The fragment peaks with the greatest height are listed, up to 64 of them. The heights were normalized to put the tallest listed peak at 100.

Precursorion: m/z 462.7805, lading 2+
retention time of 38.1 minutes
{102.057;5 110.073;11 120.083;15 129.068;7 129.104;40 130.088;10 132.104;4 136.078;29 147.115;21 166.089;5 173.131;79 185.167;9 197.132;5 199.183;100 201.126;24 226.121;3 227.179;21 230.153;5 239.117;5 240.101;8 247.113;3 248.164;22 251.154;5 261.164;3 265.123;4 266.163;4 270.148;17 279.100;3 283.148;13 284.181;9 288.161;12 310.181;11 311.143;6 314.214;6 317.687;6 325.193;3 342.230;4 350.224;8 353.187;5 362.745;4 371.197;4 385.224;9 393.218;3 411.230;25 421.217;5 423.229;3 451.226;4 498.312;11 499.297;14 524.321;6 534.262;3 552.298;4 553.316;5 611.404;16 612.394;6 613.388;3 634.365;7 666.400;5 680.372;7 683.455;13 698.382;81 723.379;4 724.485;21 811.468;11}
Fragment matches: 147.115 [y1 +K], 248.164 [y2 +T], 411.230 [y3 +Y], 524.321 [y4 +I], 698.382 [y6 +SS], 811.468 [y7 +I], 227.179 [b2 +LI], 314.214 [b3 +S], 129.104 [y1-H2O], 130.088 [y1-NH3], 230.153 [y2-H2O], 393.218 [y3-H2O], 680.372 [y6-H2O], 199.183 [a2], 173.131 [IS-CO internal], 201.126 [IS internal], 247.113 [YT-H2O internal], 265.123 [YT internal], 270.148 [ISS-H2O internal], 288.161 [ISS internal], 451.226 [SSIY internal], 136.078 [immonium Y]
Peptide: LISSIYTK (99%)
PTMs: none
Molecular formula: C43H73N9O13
Theoretical neutral mass: 923.5328 Da
Error: +14.8 ppm
Bonds covered: 7 of 7
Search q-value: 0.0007
From protein: PD-(D/E)XK motif protein (MX635_10175, A0AAW8REZ8)
Protein positions: 215-222
Species: Carnobacterium divergens
Observed mass: 923.546 Da
Order not shown by the fragments: none

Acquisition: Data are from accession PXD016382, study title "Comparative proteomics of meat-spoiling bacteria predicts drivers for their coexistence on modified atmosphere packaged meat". Recorded for this sample: material: bacterial cells; medium: meat simulation medium; time: exponential growth phase. Protein digestion was performed with trypsin. Mass spectrometer: Q Exactive HF-X. Fragmentation method: HCD.